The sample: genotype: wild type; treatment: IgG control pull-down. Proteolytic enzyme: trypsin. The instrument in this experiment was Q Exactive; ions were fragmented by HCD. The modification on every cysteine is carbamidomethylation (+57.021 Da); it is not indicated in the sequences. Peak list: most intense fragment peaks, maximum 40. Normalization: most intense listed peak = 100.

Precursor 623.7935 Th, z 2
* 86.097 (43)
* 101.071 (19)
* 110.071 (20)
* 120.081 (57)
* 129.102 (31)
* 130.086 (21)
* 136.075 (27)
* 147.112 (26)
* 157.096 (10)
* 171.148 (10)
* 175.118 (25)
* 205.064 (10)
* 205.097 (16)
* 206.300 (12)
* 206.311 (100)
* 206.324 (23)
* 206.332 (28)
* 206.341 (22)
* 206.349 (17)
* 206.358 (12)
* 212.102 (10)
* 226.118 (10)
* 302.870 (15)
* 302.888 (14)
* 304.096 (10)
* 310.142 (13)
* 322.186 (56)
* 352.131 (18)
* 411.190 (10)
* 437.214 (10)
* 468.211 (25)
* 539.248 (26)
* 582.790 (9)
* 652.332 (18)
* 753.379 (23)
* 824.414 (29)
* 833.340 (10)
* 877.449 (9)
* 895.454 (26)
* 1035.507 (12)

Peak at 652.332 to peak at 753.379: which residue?
The spacing of 101.047 matches threonine (T), whose residue mass is 101.048.

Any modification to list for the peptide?
Yes, report oxidation on M3 and dioxidation on M11.

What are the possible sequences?
- FGM[Oxidation]AATLAGTM[Dioxidation]K (0.90)

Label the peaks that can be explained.
y(1): 147.112
y(2): 310.142
y(3): 411.190
y(4): 468.211
y(5): 539.248
y(6): 652.332
y(7): 753.379
y(8): 824.414
y(9): 895.454
b(2): 205.097
b(3): 352.131
y(1)-H2O: 129.102
y(1)-NH3: 130.086
y(9)-H2O: 877.449
y(11)-CH4SO: 1035.507
internal GM[Oxidation]: 205.064
imm(L/I): 86.097
imm(F): 120.081